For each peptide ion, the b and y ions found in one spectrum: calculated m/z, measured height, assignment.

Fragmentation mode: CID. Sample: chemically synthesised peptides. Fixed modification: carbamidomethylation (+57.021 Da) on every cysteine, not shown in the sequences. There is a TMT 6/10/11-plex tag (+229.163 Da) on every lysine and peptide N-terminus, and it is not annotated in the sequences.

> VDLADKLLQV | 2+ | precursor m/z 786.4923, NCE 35
727.953 100.0 <b9++>
663.924 53.0 <b8++>
743.414 45.0 <b5>
607.381 39.0 <b7++>
829.571 36.0 <y5>
444.266 27.0 <b2>
1128.719 20.0 <y8>
550.839 10.0 <b6++>
1243.746 10.0 <y9>
1015.635 7.0 <y7>
557.350 6.0 <b3>
628.387 6.0 <b4>
944.598 6.0 <y6>
329.239 4.0 <b1>
1213.756 3.0 <b7>
1326.840 3.0 <b8>
1100.672 2.0 <b6>

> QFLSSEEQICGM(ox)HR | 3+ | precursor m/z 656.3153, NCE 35
676.265 100.0 <y5>
921.488 60.6 <b6>
618.381 54.5 <b3>
705.413 51.5 <b4>
789.349 48.5 <y6>
516.235 45.5 <y4>
792.445 33.3 <b5>
1050.531 30.3 <b7>
1178.589 30.3 <b8>
505.297 21.2 <b2>
896.913 21.2 <b13++>
917.408 21.2 <y7>
523.729 18.2 <y8++>
459.213 15.1 <y3>
631.766 15.1 <y10++>
312.178 12.1 <y2>
358.229 12.1 <b1>
395.178 12.1 <y6++>
731.824 12.1 <y12++>
805.359 12.1 <y13++>
230.110 9.1 <y3++>
338.636 9.1 <y5++>
588.250 9.1 <y9++>
675.282 9.1 <y11++>
1291.673 9.1 <b9>
258.621 6.1 <y4++>
1046.451 6.1 <y8>

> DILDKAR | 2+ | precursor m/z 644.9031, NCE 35
472.808 100.0 <y6++>
686.392 90.0 <b4>
603.414 84.0 <y3>
345.197 19.0 <b1>
944.609 16.0 <y6>
557.847 14.0 <b6++>
831.525 11.0 <y5>
1114.687 11.0 <b6>
458.281 9.0 <b2>
571.365 8.0 <b3>
718.441 7.0 <y4>
522.329 6.0 <b5++>
1043.650 4.0 <b5>
416.266 2.0 <y5++>
246.156 1.0 <y2>
359.724 1.0 <y4++>